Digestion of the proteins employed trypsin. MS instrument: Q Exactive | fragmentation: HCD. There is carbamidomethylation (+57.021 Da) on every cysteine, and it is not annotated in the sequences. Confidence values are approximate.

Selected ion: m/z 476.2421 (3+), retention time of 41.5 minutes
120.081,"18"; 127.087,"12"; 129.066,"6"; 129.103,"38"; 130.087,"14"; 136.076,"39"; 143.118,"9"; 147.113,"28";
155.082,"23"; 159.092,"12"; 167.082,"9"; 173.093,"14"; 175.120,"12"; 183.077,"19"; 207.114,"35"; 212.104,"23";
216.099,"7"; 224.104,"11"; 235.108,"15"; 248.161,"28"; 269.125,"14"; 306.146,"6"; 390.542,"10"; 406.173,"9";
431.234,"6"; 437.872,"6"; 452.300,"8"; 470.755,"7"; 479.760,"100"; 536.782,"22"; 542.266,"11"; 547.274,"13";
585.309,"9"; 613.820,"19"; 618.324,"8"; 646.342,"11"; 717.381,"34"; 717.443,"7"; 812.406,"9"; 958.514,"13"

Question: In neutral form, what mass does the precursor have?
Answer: Evaluating 3 × (m/z − 1.00728) gives 1425.704 Da.

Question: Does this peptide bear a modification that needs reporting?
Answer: No reportable modification.

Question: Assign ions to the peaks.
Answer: 147.113 [y1]; 618.324 [y5]; 431.234 [y7²⁺]; 958.514 [y8]; 479.760 [y8²⁺]; 536.782 [y9²⁺]; 585.309 [y10²⁺]; 390.542 [y10³⁺]; 613.820 [y11²⁺]; 129.103 [y1-H2O]; 130.087 [y1-NH3]; 470.755 [y8-H2O²⁺]; 183.077 [b2-H2O]; 173.093 [a2]; 269.125 [GPN internal]; 159.092 [imm W]

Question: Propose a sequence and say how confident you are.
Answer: EAGPNPSRPTSWK, 0.99